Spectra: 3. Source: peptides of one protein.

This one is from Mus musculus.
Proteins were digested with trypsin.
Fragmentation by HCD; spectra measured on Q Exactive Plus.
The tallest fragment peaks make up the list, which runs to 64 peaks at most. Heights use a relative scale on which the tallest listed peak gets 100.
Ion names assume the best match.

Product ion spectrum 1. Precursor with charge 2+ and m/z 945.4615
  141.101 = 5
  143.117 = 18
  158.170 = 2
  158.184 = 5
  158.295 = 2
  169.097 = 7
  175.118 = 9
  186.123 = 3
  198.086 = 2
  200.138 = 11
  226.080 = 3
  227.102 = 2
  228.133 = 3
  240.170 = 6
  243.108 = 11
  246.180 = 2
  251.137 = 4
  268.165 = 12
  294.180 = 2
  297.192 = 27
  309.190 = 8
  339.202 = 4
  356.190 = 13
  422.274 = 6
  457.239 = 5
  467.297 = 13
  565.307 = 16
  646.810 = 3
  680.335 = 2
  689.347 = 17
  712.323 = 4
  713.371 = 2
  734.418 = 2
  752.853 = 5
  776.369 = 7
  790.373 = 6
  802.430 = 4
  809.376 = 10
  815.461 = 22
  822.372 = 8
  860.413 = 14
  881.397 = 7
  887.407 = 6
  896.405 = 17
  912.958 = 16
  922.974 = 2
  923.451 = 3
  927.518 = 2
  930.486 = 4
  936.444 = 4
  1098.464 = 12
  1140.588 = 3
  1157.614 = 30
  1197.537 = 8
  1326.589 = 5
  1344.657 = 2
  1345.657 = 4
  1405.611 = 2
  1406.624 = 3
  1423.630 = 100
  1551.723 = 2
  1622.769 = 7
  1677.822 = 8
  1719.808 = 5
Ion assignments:
ion	m/z
y1	175.118
y4	565.307
y5	680.335
y6	809.376
y9	1098.464
y10	1197.537
y11	1326.589
y12	1423.630
y12^2	712.323
y13	1551.723
y13^2	776.369
y14	1622.769
y15	1719.808
y15^2	860.413
b2	268.165
b3	339.202
b4	467.297
y12-18	1405.611
a1	143.117
a2	240.170
int(PA-28)	141.101
int(PA)	169.097
int(AK)	200.138
int(PE)	227.102
int(VQ)	228.133
int(PAK)	297.192
y12-18 13C	1406.624
First choice: [Carbamidomethyl]-LPAKPEVSSDEDVQYR, 85%

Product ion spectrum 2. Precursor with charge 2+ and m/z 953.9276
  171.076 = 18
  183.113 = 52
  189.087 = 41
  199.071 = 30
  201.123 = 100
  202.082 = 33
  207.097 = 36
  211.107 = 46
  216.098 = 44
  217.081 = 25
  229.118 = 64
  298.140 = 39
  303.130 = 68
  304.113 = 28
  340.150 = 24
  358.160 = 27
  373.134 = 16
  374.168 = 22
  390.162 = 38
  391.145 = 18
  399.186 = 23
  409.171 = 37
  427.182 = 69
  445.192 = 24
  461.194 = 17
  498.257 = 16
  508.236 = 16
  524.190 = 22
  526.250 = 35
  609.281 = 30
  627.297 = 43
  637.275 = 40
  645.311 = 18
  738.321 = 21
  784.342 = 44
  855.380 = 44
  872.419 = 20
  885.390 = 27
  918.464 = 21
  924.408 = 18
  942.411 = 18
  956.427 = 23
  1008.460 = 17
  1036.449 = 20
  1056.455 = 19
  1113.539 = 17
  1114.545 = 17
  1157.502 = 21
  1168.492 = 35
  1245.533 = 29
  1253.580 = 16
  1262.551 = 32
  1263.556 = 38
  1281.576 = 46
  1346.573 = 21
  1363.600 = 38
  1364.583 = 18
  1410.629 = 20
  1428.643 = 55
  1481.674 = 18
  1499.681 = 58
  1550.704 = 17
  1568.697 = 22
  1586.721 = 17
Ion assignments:
ion	m/z
y2	207.097
y9	1036.449
y11	1262.551
y12	1363.600
b2	229.118
b3	358.160
b4	445.192
b6	645.311
b9	1008.460
b10	1168.492
b11	1281.576
b12	1428.643
b13	1499.681
b14	1586.721
y2-18	189.087
y3-18	303.130
y3-17	304.113
y4-18	390.162
y4-17	391.145
y5-18	461.194
y12-17	1346.573
b2-18	211.107
b3-18	340.150
b4-18	427.182
b5-18	526.250
b6-18	627.297
b11-18	1263.556
b12-18	1410.629
b13-18	1481.674
b14-18	1568.697
a2	201.123
a11	1253.580
int(ES-18)	199.071
int(SN)	202.082
int(NT)	216.098
int(ES)	217.081
int(ASNT)	374.168
int(PEHC[Carbamidomethyl])	524.190
int(PEHC[Carbamidomethyl]I)	637.275
int(PEHC[Carbamidomethyl]IF)	784.342
First choice: EVESVTPEHC[Carbamidomethyl]IFASNTS, 99%

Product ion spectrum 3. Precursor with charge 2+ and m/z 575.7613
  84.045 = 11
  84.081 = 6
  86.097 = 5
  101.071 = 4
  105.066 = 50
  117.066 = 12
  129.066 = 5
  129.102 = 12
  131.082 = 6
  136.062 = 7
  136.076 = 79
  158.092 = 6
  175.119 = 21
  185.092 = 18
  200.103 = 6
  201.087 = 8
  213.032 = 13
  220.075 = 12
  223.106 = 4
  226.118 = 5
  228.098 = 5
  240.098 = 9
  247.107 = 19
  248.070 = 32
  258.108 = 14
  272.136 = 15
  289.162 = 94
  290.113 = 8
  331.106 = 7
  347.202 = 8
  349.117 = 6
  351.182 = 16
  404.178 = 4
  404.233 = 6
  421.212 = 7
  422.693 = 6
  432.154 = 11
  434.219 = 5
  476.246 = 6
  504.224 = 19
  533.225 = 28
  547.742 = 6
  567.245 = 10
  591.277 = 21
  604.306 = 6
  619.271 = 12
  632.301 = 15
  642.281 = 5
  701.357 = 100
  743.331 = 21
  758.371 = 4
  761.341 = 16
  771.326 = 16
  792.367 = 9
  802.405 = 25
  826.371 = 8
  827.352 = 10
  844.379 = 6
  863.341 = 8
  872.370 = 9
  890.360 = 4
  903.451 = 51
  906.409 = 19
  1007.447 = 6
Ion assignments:
ion	m/z
y1	175.119
y3	347.202
y4	476.246
y5	604.306
y6	701.357
y6^2	351.182
y7	802.405
y8	903.451
b2	248.070
b3	349.117
y1-17	158.092
b3-18	331.106
b4-18	432.154
a2	220.075
parent-17^2	567.245
Imm-E-18	84.045
Imm-Q	101.071
First choice: SC[Carbamidomethyl]TTPQEATR, 99%

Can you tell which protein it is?
Trifunctional enzyme subunit alpha, mitochondrial (Hadha, Q8BMS1).

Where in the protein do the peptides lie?
SCTTPQEATR (109-118), EVESVTPEHCIFASNTS (461-477), LPAKPEVSSDEDVQYR (661-676).

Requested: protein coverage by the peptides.
43 of its 763 residues (6%).